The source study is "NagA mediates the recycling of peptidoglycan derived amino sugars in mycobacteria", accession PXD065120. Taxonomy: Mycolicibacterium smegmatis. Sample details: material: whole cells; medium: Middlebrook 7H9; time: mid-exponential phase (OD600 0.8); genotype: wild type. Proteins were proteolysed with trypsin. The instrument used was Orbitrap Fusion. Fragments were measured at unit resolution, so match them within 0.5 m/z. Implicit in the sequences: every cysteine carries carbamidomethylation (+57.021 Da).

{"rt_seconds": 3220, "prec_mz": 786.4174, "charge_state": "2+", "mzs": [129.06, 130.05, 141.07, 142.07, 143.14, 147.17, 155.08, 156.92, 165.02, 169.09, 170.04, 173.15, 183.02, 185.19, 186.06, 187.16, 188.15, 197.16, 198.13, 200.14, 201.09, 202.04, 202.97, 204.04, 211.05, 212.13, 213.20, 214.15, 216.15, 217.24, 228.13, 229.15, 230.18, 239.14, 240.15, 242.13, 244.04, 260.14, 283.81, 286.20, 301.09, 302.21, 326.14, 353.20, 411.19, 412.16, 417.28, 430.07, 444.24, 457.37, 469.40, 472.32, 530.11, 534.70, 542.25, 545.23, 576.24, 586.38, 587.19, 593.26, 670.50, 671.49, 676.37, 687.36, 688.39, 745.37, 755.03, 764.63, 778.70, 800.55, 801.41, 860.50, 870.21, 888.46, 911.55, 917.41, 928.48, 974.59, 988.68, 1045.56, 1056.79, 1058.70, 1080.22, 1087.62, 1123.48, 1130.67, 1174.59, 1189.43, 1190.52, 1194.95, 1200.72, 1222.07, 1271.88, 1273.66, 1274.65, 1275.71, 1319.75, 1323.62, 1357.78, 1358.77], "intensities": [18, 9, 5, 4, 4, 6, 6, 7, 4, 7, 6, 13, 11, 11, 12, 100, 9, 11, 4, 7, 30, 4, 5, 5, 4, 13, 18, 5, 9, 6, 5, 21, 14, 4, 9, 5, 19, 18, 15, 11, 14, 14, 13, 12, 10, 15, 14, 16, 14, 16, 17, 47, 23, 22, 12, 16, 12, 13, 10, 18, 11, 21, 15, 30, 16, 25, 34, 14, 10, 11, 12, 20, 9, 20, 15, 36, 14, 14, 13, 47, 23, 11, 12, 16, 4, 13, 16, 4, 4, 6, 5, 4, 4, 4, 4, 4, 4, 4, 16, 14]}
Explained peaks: y1 at 147.17; y2 at 260.14; y4 at 472.32; y5 at 586.38; y6 at 687.36; y7 at 800.55; y8 at 928.48; y12 at 1357.78; b3 at 302.21; b4 at 417.28; y1-H2O at 129.06; y2-H2O at 242.13; y8-NH3 at 911.55; b2-H2O at 197.16; a2 at 187.16; y6 isotope at 688.39; y12 isotope at 1358.77
Peptide: TISDVQQITNPDLK (secure, 99%)
Mass error: -0.0 ppm
Explained intensity: 27%
Bonds covered: 10 of 13
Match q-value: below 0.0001
Residues whose order the peaks leave open: T1-I2, V5-Q6, P11-D12